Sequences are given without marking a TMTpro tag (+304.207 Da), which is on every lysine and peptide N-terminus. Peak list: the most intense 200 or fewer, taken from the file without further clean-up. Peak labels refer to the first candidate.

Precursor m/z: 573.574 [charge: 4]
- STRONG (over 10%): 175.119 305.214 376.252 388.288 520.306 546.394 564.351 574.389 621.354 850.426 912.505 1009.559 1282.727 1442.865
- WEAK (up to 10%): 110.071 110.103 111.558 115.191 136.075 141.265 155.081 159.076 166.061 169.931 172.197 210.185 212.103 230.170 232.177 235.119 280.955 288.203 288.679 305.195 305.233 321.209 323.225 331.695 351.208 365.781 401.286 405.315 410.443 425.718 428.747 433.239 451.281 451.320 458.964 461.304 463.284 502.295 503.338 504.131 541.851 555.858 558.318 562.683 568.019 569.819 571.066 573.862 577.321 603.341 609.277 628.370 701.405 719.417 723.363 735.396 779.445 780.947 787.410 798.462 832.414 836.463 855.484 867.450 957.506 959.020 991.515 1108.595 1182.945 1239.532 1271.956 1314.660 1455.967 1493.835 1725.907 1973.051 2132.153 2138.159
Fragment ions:
ion	m/z
y1	175.12
y2	288.20
y3	401.29
y4	564.35
y5	701.41
y5²⁺	351.21
y6	798.46
y7	855.48
y8	912.51
y9	1009.56
b1	376.25
b2	463.28
b3	520.31
b4	621.35
b5	735.40
b6	850.43
b7	1282.73
b10	1493.84
b3-H2O	502.30
b4-H2O	603.34
b6-H2O	832.41
int(PGG)	212.10
int(PGGPHY)	609.28
Imm-H	110.07
Imm-Y	136.08
tag ion	305.21
Potential peptides:
1) ASGTNDKPGGPHYILR (prob. 99%)
Mods: only the fixed ones | Measured neutral mass: 2290.267 Da | Order not shown by the fragments: none

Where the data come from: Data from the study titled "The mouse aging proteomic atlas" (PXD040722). Material from Mus musculus was analysed. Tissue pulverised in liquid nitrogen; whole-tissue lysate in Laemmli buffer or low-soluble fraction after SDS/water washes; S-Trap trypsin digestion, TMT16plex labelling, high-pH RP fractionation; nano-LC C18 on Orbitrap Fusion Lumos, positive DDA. Digest: trypsin. The spectra were recorded on Orbitrap Fusion Lumos.